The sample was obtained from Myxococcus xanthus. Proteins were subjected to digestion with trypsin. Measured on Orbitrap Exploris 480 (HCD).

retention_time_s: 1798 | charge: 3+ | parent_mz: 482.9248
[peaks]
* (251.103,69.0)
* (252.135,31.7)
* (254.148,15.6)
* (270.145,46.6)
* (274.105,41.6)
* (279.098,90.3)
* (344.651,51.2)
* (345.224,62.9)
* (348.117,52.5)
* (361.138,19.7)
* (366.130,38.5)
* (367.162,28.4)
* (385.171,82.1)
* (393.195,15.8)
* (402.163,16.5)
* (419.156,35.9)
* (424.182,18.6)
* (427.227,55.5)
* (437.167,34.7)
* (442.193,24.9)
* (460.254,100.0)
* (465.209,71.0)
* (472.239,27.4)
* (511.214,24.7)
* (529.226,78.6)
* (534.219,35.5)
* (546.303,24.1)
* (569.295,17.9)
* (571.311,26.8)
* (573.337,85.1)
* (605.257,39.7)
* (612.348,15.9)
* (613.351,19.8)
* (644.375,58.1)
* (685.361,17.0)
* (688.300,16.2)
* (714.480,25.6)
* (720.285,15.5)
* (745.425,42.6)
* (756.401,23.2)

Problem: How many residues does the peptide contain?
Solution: 13 residues in total.

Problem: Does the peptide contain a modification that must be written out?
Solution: None to report.

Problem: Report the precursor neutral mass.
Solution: A neutral mass of 1445.753 Da follows from (m/z − 1.00728) × 3.

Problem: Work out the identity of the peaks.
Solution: 345.224 = y_3, 460.254 = y_4, 472.239 = b_4, 571.311 = b_5, 573.337 = y_5, 644.375 = y_6, 745.425 = y_7

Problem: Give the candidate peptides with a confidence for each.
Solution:
  TQLEVMTALDAVR	almost certain

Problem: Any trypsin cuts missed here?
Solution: There are none.

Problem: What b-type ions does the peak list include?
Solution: b4 and b5.